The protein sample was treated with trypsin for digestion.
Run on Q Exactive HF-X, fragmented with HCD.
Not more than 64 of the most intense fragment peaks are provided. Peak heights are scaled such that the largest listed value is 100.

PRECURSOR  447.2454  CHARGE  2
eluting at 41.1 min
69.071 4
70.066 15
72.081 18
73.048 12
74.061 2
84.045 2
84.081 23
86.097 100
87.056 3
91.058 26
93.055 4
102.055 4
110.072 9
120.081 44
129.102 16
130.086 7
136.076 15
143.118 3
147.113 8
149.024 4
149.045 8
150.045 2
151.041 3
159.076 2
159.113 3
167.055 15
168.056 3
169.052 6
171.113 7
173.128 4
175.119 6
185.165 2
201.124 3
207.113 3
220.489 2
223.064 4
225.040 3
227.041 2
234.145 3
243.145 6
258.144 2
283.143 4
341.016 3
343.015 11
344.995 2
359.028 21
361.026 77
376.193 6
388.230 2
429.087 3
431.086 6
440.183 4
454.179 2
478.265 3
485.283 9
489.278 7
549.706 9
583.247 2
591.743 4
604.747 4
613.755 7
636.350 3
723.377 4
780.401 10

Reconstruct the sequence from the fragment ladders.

The precursor ion at m/z 447.2454 carries charge 2+, so its neutral mass is 892.476 Da.

Reading from the C-terminal end, the y series starts at water plus a proton (19.018):
y1 175.119: +156.101 = R
y3 376.193: +201.074 = a gap (could be N + S, in either order)
y4 489.278: +113.085 = L/I
y5 636.350: +147.072 = F
y6 723.377: +87.027 = S
y7 780.401: +57.024 = G
The gap from the last y ion to the whole peptide (MH+) is 113.08, which corresponds to L/I

b ladder, read from the N-terminal end, beginning with a proton (1.007):
b2 171.113: +170.106 = a gap (could be A + V, or G + L/I, in either order)
b3 258.144: +87.031 = S

Putting the steps together: LGSFL<gap 201.074>R. This is not a full sequence. Any L could be I.

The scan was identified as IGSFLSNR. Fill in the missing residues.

- SN: calculated 201.075, observed 201.074
The peptide's calculated mass is 892.477 Da.

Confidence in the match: 0.99
Ion assignments: 86.10 [immonium L/I] | 87.06 [immonium N] | 120.08 [immonium F] | 143.12 [a2] | 171.11 [b2] | 175.12 [y1] | 258.14 [b3] | 376.19 [y3] | 489.28 [y4] | 636.35 [y5] | 723.38 [y6] | 780.40 [y7]